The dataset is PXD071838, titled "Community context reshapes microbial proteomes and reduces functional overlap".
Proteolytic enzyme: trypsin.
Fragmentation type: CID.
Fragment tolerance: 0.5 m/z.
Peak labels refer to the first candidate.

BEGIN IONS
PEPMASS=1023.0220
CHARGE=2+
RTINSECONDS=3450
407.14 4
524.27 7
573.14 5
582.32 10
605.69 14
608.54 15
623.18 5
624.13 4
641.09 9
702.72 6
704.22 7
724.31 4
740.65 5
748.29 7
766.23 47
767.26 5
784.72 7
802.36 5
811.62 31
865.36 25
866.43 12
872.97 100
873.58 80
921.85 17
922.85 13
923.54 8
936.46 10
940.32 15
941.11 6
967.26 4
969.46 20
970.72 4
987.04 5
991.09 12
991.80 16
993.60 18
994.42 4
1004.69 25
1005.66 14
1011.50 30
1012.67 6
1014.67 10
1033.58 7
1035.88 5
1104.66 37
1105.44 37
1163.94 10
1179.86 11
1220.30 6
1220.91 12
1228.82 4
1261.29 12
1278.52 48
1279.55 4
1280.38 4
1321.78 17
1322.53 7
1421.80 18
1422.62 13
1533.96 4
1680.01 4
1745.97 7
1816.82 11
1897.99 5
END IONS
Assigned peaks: 524.27 -> y4 | 1105.44 -> y11 | 1321.78 -> y13 +TD | 1745.97 -> y17 | 873.58 -> y17²⁺ | 623.18 -> b6 | 724.31 -> b7 +T | 940.32 -> b9 +TD | 1011.50 -> b10 +A | 1897.99 -> y19-H2O | 923.54 -> b9-NH3 | 993.60 -> b10-H2O | 1012.67 -> b10 13C
Likeliest peptide: Q[Deamidated]AVPLLTTDAPVVGTGM[Oxidation]ETK - more likely than not
Precursor neutral mass: 2044.029 Da